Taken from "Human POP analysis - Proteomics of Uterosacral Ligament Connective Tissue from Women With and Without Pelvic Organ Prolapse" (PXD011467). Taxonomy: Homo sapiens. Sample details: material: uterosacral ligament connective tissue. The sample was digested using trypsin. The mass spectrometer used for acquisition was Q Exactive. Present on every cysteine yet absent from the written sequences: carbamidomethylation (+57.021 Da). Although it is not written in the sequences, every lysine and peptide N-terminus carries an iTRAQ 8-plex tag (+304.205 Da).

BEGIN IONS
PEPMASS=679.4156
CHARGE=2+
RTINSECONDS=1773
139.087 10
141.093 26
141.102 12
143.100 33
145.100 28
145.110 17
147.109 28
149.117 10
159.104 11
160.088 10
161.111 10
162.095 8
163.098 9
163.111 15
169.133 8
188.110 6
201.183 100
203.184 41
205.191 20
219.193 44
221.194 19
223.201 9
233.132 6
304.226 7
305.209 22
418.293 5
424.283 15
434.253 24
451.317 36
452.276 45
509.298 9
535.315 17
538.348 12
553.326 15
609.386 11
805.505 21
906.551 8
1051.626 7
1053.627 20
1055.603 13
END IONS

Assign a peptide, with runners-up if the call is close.
1. FTPVASK [firm, 99%]

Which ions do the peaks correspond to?
305.209 = cleaved tag, 424.283 = a1, 451.317 = y1, 452.276 = b1, 535.315 = b2-H2O, 538.348 = y2, 553.326 = b2, 609.386 = y3, 805.505 = y5, 906.551 = y6

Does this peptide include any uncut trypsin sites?
No missed sites.

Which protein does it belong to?
Zyxin (ZYX, Q15942), residues 273 to 279.

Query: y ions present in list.
y1, y2, y3, y5 and y6.

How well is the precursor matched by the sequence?
That is an error of -4.4 ppm, since the calculated m/z is 679.4186.